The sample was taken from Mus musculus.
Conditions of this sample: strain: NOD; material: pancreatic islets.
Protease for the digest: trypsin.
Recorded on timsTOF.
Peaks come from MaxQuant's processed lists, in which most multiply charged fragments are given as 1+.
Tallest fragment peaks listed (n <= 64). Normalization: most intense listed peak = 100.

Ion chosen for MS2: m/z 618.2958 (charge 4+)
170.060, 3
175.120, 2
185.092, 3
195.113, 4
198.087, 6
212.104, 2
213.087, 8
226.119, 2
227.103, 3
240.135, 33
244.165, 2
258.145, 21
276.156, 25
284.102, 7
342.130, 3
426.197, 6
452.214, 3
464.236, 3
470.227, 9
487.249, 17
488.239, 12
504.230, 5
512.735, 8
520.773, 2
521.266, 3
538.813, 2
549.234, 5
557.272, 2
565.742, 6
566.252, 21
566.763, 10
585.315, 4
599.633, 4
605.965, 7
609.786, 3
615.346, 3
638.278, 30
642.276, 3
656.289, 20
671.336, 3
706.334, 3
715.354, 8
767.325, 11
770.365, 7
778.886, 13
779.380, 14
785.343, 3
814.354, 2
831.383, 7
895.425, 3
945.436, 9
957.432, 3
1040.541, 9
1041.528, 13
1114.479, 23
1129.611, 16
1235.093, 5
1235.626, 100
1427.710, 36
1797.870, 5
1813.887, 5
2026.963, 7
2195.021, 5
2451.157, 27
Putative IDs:
1. EGEKPDEKESGDKPEAQ[Deamidated]KPNEK	45%
2. EGEKPDEKESGDKPEAQKPN[Deamidated]EK	40%
Localization is not certain.
Protein: Hypoxia up-regulated protein 1 (Hyou1, Q9JKR6); Taxon: Mus musculus; Precursor neutral mass: 2469.154 Da
Fragment annotation (best match):
- y2, 276.156
- y4, 487.249
- y5, 615.346
- y9, 1041.528
- y9++, 521.266
- y10++, 585.315
- y12++, 671.336
- y14++, 779.380
- y18, 2026.963
- b6, 656.289
- b7, 785.343
- b20, 2195.021
- y2-H2O, 258.145
- y4-NH3, 470.227
- y14-H2O++, 770.365
- y16-NH3, 1797.870
- b4-H2O, 426.197
- b6-H2O, 638.278
- b7-H2O, 767.325
- b8-H2O, 895.425
- b9-H2O++, 512.735
- b12-H2O++, 642.276
- b13-H2O++, 706.334
- internal-PDE, 342.130